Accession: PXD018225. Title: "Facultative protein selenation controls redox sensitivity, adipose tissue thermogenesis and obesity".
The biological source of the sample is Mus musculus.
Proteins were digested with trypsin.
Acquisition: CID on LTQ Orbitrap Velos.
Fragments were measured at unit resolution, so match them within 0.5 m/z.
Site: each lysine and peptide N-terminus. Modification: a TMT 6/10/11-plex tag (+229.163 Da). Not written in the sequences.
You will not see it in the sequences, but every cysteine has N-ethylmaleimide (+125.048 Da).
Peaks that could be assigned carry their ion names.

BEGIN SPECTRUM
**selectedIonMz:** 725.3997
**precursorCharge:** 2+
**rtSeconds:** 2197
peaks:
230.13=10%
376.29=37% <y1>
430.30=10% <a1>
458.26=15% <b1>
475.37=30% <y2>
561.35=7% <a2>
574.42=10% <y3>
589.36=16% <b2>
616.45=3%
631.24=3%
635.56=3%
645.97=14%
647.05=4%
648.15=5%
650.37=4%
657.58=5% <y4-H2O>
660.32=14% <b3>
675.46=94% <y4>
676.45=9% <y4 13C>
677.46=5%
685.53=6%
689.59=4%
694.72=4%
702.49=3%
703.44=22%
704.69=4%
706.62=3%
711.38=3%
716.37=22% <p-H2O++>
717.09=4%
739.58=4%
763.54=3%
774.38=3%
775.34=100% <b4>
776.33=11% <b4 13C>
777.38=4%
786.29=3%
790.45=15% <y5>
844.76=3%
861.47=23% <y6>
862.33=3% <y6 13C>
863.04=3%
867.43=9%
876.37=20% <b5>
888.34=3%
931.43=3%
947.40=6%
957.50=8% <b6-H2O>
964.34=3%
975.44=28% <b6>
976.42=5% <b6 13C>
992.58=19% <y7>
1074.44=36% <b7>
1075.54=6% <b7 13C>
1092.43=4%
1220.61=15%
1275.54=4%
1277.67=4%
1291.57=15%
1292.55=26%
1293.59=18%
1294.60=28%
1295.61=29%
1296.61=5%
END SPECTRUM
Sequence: CMADTVVK
Match probability: 99%
Runners-up: none close
Mods: only the fixed ones
Molecular formula: C57[13C]8H110N12[15N]2O18S2
Calculated mass: 1448.7773 Da
Mass error: +5.2 ppm
Explained intensity: 65%
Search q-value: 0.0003
Source protein: MICOS complex subunit Mic10 (Micos10, Q7TNS2)
Protein positions: 13-20
Taxon: Mus musculus
Observed mass: 1448.785 Da
Order not fixed by the main ion series: none